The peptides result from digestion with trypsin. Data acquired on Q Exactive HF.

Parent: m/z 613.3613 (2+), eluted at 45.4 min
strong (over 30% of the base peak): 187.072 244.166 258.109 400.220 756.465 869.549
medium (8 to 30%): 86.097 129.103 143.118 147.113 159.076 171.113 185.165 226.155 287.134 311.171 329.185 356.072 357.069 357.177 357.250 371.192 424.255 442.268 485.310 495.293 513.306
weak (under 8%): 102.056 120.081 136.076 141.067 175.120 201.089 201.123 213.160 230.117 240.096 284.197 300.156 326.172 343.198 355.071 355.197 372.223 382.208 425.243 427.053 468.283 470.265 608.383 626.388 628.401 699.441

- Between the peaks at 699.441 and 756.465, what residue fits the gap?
  The step is 57.024; glycine (G) has residue mass 57.021 and matches it.

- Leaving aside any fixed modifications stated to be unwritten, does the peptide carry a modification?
  No, there is none to report.

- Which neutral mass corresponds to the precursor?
  1224.708 Da, from (m/z − 1.00728) × 2.

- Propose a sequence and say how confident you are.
  GEAVLGASAIIPK, probability 99%

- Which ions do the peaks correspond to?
  86.097 is immonium L/I | 102.056 is immonium E | 129.103 is y1-H2O | 143.118 is AV-CO internal | 147.113 is y1 | 159.076 is a2 | 171.113 is AV internal | 185.165 is VL-CO internal | 187.072 is b2 | 201.089 is EA internal | 213.160 is VL internal | 226.155 is y2-H2O | 230.117 is a3 | 240.096 is b3-H2O | 244.166 is y2 | 258.109 is b3 | 284.197 is AVL internal | 287.134 is GASA internal | 300.156 is EAV internal | 329.185 is a4 | 343.198 is ASAI internal | 357.177 is b4 | 357.250 is y3 | 442.268 is a5 | 470.265 is b5 | 628.401 is y6 | 699.441 is y7 | 756.465 is y8 | 869.549 is y9

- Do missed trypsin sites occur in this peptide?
  None present.

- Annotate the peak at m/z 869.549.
  m/z 869.549 is identified as y9, representing the last 9 residues (LGASAIIPK), charge 1+.

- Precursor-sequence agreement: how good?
  Calc. m/z 613.3612, error +0.2 ppm.